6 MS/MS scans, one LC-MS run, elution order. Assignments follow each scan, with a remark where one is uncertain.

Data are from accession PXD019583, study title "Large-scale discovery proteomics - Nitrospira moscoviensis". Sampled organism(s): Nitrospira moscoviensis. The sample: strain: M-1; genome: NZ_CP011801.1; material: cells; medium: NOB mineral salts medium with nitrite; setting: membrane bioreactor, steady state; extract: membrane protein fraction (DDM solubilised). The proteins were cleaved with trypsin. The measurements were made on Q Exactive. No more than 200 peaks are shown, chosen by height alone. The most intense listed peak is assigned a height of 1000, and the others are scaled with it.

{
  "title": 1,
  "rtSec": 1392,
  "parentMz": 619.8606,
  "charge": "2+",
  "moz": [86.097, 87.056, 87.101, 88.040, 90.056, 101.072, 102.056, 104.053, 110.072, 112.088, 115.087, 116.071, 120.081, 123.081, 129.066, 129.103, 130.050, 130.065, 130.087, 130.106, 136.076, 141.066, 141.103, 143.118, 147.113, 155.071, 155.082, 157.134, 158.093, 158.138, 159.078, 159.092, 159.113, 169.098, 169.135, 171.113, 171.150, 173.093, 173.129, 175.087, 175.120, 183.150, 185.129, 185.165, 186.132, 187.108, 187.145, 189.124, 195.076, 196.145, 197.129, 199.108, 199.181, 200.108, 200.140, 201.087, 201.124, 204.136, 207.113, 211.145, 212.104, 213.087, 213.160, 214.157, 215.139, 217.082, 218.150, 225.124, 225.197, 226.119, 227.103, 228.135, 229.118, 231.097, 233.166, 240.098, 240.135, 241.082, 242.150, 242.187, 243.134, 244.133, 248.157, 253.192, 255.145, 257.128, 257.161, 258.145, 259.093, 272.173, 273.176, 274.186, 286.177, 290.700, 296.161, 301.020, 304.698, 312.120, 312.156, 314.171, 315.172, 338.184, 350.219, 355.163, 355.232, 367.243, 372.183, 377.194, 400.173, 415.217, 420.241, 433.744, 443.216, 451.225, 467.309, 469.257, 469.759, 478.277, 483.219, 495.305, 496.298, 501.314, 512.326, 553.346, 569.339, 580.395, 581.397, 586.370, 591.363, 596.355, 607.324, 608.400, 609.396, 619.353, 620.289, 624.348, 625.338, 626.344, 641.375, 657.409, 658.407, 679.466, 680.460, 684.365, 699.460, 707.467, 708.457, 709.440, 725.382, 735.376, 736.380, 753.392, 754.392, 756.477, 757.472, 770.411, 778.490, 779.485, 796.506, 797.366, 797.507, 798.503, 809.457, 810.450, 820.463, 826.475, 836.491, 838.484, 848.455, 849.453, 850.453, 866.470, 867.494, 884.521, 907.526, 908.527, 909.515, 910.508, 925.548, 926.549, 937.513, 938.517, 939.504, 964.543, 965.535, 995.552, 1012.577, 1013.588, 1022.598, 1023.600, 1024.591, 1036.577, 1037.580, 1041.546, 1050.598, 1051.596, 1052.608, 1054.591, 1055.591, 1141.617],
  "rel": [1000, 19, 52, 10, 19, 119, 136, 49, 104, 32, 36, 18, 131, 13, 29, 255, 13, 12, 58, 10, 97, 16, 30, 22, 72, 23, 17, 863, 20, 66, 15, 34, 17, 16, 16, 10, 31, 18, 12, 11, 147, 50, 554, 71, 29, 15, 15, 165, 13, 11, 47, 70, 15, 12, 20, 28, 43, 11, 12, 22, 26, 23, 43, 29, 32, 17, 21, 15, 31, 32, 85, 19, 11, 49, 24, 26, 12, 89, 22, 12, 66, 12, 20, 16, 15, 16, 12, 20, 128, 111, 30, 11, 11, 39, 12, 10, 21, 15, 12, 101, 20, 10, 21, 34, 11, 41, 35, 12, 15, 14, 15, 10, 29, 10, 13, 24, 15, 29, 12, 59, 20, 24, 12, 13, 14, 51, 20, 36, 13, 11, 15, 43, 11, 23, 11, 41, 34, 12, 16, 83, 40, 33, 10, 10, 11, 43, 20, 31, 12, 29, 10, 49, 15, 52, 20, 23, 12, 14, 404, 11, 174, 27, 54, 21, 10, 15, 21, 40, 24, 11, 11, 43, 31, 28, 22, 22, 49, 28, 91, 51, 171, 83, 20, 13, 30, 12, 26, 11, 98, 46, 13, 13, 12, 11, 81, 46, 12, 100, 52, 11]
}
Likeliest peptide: ALEEPIRQIVA
Confidence in the match: 99%
Monoisotopic mass: 1237.7030 Da | Taxon: Nitrospira moscoviensis | Observed mass: 1237.707 Da
Fragment matches:
86.10 immonium L/I
87.10 immonium L/I isotope
90.06 y1
101.07 immonium Q
102.06 immonium E
112.09 immonium R-NH3
157.13 a2
158.14 a2 isotope
171.11 y2-H2O
183.15 internal PI-CO
185.13 b2
185.17 internal IV-CO
186.13 b2 isotope
189.12 y2
199.11 internal EP-CO
211.15 internal PI
213.16 internal IV
214.16 internal QI-CO
215.14 internal LE-CO
225.12 internal LE-H2O
227.10 internal EP
231.10 internal EE-CO
241.08 internal EE-H2O
242.15 internal QI
243.13 internal LE
259.09 internal EE
286.18 a3
296.16 b3-H2O
314.17 b3
315.17 b3 isotope
415.22 a4
443.22 b4
469.26 b8^2+
469.76 b8^2+ isotope
495.31 internal PIRQ
569.34 y5-NH3
586.37 y5
699.46 y6
779.49 y7-NH3
796.51 y7
797.51 y7 isotope
809.46 b7
909.52 a8
925.55 y8
926.55 y8 isotope
937.51 b8
938.52 b8 isotope
1022.60 a9
1023.60 a9 isotope
1036.58 y9-H2O
1037.58 y9-H2O isotope
1050.60 b9
1051.60 b9 isotope
1052.61 b9 2nd isotope
1054.59 y9
1055.59 y9 isotope

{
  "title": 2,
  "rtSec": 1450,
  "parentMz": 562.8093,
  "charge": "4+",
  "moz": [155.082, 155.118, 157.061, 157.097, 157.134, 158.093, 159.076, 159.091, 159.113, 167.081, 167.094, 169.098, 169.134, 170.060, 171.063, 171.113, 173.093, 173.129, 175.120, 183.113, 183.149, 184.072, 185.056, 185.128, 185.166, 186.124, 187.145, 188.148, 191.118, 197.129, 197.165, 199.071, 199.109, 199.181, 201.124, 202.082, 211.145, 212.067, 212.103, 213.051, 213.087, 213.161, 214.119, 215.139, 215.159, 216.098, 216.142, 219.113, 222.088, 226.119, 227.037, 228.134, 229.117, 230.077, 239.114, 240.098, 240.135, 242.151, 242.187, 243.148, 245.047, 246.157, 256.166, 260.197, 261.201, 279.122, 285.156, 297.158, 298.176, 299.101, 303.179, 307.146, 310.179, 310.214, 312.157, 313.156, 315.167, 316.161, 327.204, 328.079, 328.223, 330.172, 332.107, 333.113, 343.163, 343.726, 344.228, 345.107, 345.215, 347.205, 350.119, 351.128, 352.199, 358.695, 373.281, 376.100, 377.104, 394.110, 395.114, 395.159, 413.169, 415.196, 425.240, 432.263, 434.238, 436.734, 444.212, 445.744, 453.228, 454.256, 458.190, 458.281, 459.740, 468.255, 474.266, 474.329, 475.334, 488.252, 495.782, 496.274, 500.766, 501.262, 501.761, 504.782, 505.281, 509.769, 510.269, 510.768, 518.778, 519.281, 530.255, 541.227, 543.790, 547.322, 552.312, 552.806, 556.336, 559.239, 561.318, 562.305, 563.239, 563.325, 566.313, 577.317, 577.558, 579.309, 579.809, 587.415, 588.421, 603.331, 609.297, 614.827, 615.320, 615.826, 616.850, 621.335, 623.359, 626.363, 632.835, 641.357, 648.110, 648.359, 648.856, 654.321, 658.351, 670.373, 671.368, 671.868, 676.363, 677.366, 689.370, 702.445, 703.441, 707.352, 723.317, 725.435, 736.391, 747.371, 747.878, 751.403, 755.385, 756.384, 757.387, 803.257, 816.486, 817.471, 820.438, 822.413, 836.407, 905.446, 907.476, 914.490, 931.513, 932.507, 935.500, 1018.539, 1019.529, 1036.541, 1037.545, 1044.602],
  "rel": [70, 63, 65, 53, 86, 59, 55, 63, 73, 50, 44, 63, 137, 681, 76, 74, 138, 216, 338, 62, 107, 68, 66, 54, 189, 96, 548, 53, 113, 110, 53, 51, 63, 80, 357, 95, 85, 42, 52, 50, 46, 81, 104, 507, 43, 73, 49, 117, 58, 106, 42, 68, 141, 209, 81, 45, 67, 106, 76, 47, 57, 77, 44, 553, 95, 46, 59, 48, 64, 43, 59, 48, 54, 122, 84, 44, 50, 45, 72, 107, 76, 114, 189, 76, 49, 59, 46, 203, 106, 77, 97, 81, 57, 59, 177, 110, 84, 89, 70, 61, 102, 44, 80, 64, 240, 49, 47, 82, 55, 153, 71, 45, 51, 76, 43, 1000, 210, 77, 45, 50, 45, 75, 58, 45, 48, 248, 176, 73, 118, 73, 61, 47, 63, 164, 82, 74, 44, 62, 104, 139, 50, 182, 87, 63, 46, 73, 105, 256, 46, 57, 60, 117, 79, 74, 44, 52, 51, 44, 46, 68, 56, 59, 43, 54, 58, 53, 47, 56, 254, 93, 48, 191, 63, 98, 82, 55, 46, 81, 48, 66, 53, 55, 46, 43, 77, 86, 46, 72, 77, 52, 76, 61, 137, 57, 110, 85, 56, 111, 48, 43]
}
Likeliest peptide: no reliable match
Observed mass: 2247.208 Da

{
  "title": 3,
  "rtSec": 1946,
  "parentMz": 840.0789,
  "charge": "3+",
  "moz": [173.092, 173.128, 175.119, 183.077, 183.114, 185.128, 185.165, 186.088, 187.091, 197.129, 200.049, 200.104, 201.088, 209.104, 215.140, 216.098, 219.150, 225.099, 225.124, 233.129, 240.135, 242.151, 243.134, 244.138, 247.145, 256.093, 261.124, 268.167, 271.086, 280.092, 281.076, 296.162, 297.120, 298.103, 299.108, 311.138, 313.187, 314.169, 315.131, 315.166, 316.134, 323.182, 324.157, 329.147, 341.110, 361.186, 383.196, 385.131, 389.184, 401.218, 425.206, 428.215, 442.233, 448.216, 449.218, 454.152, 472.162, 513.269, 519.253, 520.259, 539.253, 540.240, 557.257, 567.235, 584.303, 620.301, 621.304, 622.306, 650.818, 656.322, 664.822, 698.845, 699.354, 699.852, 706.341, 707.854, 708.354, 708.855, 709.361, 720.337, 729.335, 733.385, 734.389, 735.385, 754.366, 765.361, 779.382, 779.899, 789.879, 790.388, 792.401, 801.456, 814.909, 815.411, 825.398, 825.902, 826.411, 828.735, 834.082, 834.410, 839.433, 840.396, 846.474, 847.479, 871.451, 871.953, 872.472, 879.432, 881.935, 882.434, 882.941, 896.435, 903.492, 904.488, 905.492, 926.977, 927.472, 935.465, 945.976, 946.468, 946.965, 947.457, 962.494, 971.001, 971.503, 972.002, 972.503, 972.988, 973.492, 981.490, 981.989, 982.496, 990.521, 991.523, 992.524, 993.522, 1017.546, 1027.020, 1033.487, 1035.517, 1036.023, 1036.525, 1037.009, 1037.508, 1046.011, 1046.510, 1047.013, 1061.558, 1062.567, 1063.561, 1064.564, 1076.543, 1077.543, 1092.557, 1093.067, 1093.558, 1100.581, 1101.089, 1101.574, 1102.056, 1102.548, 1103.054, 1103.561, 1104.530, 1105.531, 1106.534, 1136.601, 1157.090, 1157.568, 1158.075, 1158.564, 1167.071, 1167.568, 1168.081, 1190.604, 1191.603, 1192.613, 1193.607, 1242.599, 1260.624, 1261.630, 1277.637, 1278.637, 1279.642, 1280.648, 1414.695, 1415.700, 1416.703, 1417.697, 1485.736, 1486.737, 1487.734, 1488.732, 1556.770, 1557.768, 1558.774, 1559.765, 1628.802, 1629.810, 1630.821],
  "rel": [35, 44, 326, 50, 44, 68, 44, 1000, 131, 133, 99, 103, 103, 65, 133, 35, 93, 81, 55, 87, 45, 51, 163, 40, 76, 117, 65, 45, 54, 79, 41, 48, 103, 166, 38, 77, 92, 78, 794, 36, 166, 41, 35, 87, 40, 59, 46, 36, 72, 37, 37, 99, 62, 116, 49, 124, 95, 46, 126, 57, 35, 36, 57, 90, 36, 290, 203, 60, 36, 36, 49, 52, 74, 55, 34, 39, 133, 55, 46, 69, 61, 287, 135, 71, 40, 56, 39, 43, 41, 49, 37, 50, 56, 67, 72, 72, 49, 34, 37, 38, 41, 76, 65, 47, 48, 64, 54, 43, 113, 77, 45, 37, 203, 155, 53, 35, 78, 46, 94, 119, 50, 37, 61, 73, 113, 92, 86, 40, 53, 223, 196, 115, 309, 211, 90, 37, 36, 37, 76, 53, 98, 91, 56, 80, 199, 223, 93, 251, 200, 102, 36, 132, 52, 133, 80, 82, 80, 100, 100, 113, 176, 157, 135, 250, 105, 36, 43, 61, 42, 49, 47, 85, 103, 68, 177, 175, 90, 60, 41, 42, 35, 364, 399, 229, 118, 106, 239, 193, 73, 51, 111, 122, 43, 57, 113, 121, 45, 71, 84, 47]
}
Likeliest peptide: unassigned
Observed mass: 2517.215 Da

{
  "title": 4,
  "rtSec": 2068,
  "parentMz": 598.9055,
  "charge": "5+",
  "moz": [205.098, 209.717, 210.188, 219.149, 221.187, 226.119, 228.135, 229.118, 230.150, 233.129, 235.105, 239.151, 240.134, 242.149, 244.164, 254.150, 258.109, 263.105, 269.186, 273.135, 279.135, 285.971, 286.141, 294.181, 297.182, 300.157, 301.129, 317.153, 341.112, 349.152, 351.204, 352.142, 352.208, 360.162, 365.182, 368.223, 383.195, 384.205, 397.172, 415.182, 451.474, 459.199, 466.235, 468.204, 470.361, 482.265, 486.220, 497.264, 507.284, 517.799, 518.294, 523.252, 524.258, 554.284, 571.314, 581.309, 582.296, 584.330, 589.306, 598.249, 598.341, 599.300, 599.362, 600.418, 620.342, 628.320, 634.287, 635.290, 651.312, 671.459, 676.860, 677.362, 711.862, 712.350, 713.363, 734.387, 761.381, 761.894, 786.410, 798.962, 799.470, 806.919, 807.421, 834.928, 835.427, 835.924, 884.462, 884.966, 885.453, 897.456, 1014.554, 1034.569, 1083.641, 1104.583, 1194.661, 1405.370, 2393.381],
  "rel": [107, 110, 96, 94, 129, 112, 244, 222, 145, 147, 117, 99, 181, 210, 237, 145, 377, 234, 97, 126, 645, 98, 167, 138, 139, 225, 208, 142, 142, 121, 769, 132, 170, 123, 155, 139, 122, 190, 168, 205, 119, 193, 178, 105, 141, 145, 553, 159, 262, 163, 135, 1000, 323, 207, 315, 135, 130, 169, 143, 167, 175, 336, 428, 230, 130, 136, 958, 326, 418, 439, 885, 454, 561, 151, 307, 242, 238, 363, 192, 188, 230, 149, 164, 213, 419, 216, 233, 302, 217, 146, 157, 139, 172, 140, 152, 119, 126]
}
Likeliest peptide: KGFGFIRLDSGEDVFVHYSALQGDGFK isolated at M+1
Confidence in the match: 90%
Monoisotopic mass: 2988.4770 Da | Taxon: Nitrospira moscoviensis | Observed mass: 2989.491 Da (M+1 peak)
Fragment matches:
294.18 y2
317.15 y6-H2O^2+
351.20 y3
352.21 y3 isotope
384.21 internal FVH
459.20 internal HYSA
466.24 y4
517.80 b9^2+
523.25 y5
524.26 y5 isotope
581.31 b11-NH3^2+
634.29 y6-NH3
635.29 y6-NH3 isotope
651.31 y6
711.86 b13^2+
761.38 b14^2+
834.93 b15^2+
835.43 y8
884.46 b16^2+
884.97 b16^2+ isotope
1034.57 b9
1104.58 b10-NH3

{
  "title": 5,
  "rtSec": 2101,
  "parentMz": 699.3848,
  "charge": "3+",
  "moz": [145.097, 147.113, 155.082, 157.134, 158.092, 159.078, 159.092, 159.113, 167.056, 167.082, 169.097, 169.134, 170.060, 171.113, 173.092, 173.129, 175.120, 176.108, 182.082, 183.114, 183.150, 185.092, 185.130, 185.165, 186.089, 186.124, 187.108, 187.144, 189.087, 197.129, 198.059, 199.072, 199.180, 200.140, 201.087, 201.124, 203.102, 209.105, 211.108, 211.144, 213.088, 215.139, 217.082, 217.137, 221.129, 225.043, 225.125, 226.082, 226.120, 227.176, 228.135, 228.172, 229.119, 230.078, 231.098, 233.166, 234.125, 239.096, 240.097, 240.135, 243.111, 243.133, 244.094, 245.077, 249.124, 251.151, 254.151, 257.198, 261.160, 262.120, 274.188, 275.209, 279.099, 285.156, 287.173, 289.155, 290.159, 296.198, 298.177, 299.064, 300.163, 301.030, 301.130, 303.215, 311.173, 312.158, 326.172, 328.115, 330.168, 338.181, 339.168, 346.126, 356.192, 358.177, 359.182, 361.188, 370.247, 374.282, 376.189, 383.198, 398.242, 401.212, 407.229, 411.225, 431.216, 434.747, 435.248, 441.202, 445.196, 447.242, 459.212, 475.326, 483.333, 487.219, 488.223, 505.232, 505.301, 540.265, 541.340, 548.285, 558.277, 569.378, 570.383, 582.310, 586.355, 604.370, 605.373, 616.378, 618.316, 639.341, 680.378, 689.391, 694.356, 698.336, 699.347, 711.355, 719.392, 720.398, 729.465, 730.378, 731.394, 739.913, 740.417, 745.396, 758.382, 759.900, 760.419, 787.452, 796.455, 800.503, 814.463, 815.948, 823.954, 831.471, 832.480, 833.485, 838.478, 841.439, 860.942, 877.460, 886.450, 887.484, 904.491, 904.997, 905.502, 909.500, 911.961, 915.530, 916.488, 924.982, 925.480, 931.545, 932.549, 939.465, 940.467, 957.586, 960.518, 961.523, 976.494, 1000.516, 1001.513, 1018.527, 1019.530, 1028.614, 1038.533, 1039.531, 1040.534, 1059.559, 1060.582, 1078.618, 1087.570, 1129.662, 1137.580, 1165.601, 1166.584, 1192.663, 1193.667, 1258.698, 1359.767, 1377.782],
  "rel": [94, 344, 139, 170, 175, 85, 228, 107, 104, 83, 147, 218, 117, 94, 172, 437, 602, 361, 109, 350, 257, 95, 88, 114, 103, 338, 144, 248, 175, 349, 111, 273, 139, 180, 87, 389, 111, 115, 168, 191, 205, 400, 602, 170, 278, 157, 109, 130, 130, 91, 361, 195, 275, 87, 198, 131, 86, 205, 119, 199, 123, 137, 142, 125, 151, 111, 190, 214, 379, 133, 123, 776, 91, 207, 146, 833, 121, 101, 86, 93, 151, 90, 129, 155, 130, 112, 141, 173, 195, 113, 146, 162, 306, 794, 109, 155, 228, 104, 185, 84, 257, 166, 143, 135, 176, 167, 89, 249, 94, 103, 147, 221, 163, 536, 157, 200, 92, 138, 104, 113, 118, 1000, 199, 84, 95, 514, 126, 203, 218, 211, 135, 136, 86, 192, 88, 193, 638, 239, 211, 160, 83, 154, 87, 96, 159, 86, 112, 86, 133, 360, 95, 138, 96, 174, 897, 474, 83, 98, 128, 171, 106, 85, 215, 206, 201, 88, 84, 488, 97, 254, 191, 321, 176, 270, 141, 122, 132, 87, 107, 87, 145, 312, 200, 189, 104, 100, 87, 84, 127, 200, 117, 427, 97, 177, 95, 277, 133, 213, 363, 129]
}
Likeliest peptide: [+27.9949]-FISELTGKNFVLDETVKK
Confidence in the match: 85%
Monoisotopic mass: 2095.1201 Da | Taxon: Nitrospira moscoviensis | Observed mass: 2095.133 Da
Fragment matches:
147.11 y1
257.20 y2-H2O
261.16 a2
275.21 y2
287.17 internal TGK
289.16 b2
290.16 b2 isotope
312.16 internal ISE-H2O
328.12 internal DET-H2O
330.17 internal ISE
346.13 internal DET
358.18 b3-H2O
359.18 b3-H2O isotope
361.19 internal NFV
374.28 y3
376.19 b3
431.22 internal SELT
445.20 internal DETV
459.21 internal LDET
475.33 y4
487.22 b4-H2O
488.22 b4-H2O isotope
505.23 b4
586.36 y5-H2O
604.37 y5
605.37 y5 isotope
618.32 b5
680.38 b12-H2O^2+
719.39 y6
720.40 y6 isotope
731.39 y13-NH3^2+
739.91 y13^2+
740.42 y13^2+ isotope
758.38 b7-H2O
787.45 y14-H2O^2+
796.46 y14^2+
814.46 y7-H2O
832.48 y7
833.49 y7 isotope
904.49 b8
905.50 b8 isotope
931.55 y8
932.55 y8 isotope
1000.52 b9-H2O
1001.51 b9-NH3
1018.53 b9
1019.53 b9 isotope
1078.62 y9
1165.60 b10
1192.66 y10
1193.67 y10 isotope
1359.77 y12-H2O
1377.78 y12

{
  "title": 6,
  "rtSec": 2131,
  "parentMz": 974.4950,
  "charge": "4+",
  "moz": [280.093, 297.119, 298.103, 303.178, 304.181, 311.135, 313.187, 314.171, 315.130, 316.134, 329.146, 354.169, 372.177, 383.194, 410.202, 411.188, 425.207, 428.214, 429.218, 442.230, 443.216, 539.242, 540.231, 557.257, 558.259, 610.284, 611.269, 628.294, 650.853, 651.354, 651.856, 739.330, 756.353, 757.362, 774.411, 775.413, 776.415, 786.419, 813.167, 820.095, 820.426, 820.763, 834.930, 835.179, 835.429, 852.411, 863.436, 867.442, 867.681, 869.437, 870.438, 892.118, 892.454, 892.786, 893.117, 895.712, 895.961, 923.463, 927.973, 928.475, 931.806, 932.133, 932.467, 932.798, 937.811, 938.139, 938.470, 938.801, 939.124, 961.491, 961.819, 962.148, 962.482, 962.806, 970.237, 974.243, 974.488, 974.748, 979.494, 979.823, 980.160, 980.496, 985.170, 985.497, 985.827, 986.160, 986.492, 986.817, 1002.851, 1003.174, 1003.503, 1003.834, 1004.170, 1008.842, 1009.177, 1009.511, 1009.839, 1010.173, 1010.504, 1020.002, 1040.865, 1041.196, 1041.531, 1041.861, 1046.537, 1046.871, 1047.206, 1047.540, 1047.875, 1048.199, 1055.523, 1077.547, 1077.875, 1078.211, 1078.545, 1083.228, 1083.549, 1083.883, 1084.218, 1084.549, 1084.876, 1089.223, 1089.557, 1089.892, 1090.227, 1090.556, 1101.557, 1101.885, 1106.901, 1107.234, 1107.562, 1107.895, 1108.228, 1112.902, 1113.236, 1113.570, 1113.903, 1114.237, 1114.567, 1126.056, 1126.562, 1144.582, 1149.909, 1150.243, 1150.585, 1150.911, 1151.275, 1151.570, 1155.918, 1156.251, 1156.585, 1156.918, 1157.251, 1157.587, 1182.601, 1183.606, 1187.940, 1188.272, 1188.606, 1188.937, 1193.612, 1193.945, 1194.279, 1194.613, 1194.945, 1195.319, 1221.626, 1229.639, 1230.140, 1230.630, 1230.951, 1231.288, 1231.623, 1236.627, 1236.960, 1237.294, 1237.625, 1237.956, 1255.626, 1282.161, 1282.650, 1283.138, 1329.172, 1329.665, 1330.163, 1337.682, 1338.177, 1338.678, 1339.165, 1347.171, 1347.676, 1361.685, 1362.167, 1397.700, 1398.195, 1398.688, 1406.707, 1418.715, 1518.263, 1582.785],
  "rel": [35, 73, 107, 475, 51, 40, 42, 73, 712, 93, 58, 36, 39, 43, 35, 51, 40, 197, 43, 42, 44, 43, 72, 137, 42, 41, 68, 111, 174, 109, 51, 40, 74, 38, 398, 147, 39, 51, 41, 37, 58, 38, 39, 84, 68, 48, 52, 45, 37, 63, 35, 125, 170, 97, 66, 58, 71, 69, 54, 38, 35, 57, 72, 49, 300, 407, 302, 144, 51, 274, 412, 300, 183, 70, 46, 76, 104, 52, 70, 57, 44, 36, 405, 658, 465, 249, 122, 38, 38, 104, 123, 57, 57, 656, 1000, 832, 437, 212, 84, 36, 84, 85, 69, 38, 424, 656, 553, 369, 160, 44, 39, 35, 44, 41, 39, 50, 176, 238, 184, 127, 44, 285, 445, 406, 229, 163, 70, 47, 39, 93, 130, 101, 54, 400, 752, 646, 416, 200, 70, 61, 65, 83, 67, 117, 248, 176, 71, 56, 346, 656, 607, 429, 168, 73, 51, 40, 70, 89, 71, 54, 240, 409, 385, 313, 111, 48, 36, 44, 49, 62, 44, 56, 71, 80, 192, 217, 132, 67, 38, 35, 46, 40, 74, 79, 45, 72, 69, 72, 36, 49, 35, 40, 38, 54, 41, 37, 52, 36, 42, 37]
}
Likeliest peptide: NAELEAQLAAAHSEASGLLTASGERDRLAADLSAAEQR isolated at M+2
Confidence in the match: 90%
Monoisotopic mass: 3891.9311 Da | Taxon: Nitrospira moscoviensis | Observed mass: 3893.951 Da (M+2 peak)
Fragment matches:
297.12 b3-H2O
298.10 b3-NH3
303.18 y2
304.18 y2 isotope
311.14 internal EAQ-H2O
313.19 internal AQL
314.17 internal AEL
315.13 b3
316.13 b3 isotope
329.15 internal EAQ
354.17 internal ELE-H2O
372.18 internal ELE
410.20 b4-H2O
411.19 b4-NH3
428.21 b4
429.22 b4 isotope
442.23 internal LEAQ
443.22 internal AELE
539.24 b5-H2O
540.23 b5-NH3
557.26 b5
558.26 b5 isotope
610.28 b6-H2O
611.27 b6-NH3
628.29 b6
650.85 y12^2+
651.35 y12^2+ isotope
651.86 y12^2+ 2nd isotope
739.33 b7-NH3
756.35 b7
757.36 b7 isotope
774.41 y7
775.41 y7 isotope
776.42 y7 2nd isotope
786.42 y14^2+
820.10 y24^3+
820.43 y24^3+ isotope
820.76 y24^3+ 2nd isotope
852.41 b8-NH3
869.44 b8
870.44 b8 isotope
892.12 y26^3+
892.45 y26^3+ isotope
892.79 y26^3+ 2nd isotope
893.12 y26^3+ 3rd isotope
937.81 y27^3+
938.14 y27^3+ isotope
938.47 y27^3+ 2nd isotope
938.80 y27^3+ 3rd isotope
961.49 y28^3+
961.82 y28^3+ isotope
962.15 y28^3+ 2nd isotope
962.48 y28^3+ 3rd isotope
985.17 y29^3+
985.50 y29^3+ isotope
985.83 y29^3+ 2nd isotope
986.16 y29^3+ 3rd isotope
1008.84 y30^3+
1009.18 y30^3+ isotope
1009.51 y30^3+ 2nd isotope
1009.84 y30^3+ 3rd isotope
1046.54 y31^3+
1046.87 y31^3+ isotope
1047.21 y31^3+ 2nd isotope
1047.54 y31^3+ 3rd isotope
1089.22 y32^3+
1089.56 y32^3+ isotope
1089.89 y32^3+ 2nd isotope
1090.23 y32^3+ 3rd isotope
1112.90 y33^3+
1113.24 y33^3+ isotope
1113.57 y33^3+ 2nd isotope
1113.90 y33^3+ 3rd isotope
1155.92 y34^3+
1156.25 y34^3+ isotope
1156.59 y34^3+ 2nd isotope
1156.92 y34^3+ 3rd isotope
1193.61 y35^3+
1193.95 y35^3+ isotope
1194.28 y35^3+ 2nd isotope
1194.61 y35^3+ 3rd isotope
1229.64 y24^2+
1230.14 y24^2+ isotope
1230.63 y24^2+ 2nd isotope
1236.63 y36^3+
1236.96 y36^3+ isotope
1237.29 y36^3+ 2nd isotope
1237.63 y36^3+ 3rd isotope
1329.17 y26-NH3^2+
1329.67 y26-NH3^2+ isotope
1330.16 y26-NH3^2+ 2nd isotope
1337.68 y26^2+
1338.18 y26^2+ isotope
1338.68 y26^2+ 2nd isotope